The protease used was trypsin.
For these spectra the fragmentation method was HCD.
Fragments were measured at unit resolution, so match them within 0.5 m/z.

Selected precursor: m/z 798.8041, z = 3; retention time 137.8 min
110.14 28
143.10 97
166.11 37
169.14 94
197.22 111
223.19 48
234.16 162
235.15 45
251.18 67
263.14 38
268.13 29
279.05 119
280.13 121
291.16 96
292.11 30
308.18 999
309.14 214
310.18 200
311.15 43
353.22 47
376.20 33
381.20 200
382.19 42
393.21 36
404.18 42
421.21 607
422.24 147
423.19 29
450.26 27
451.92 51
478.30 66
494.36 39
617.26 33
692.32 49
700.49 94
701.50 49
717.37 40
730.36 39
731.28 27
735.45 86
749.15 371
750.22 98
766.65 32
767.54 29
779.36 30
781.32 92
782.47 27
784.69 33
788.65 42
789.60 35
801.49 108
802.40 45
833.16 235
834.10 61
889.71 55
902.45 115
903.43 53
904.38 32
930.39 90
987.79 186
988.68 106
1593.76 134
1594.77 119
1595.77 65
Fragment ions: 308.18: b2 | 421.21: b3 | 749.15: y13++ | 833.16: y15++ | 987.79: y18++ | 422.24: b3 13C | 1593.76: y14 | 280.13: a2 | 1594.77: y14 13C | 902.45: y7 | 801.49: b7 | 143.10: a1 | 291.16: b2-NH3 | 700.49: y12++ | 889.71: y16++ | 903.43: y7 13C | 451.92: y7++ | 692.32: y5 | 802.40: b7 13C | 730.36: b6 | 393.21: a3 | 617.26: b5 | 110.14: imm(H)
Candidate: [+57.0215]-LHIPVIAPPPSLAEPLKELFR
Conf.: 30%
Lower-ranked matches: LH[+57.0215]IPVIAPPPSLAEPLKELFR (10%)
Same sequence; the site is what is uncertain.
Measured neutral mass: 2393.390 Da